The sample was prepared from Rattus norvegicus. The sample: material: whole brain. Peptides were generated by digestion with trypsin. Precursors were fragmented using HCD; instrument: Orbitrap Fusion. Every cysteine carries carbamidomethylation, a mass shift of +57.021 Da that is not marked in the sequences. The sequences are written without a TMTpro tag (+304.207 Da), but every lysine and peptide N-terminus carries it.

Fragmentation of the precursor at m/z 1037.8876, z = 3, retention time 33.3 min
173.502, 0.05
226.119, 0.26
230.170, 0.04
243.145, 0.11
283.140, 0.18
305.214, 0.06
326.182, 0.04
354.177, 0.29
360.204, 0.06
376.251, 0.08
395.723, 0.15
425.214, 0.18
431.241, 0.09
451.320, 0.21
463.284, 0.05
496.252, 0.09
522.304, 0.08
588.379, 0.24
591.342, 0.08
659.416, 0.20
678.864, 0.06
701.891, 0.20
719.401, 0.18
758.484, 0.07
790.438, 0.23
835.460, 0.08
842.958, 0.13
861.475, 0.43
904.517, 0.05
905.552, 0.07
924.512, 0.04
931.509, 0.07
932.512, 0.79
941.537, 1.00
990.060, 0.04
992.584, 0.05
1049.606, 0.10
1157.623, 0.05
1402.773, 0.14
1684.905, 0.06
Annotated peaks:
- int(PQ), 226.119
- int(PGQ), 283.140
- whole tag, 305.214
- int(PQQ), 354.177
- b1, 376.251
- int(APQQ), 425.214
- y1, 451.320
- b2, 463.284
- int(PQQAA), 496.252
- y2, 588.379
- b3, 591.342
- y3, 659.416
- y10(2+), 701.891
- b4, 719.401
- y4, 758.484
- b5, 790.438
- y13(2+), 842.958
- b6, 861.475
- a7, 904.517
- y5, 905.552
- b7, 932.512
- y6, 992.584
- y7, 1049.606
- b9, 1157.623
- y10, 1402.773
- y13, 1684.905
Hits: {"ASQQAAAPQQAAPGQPQQGSFVAHK": "high, 99%"}
Precursor mass error: -3.1 ppm
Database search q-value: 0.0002
Measured neutral mass: 3110.641 Da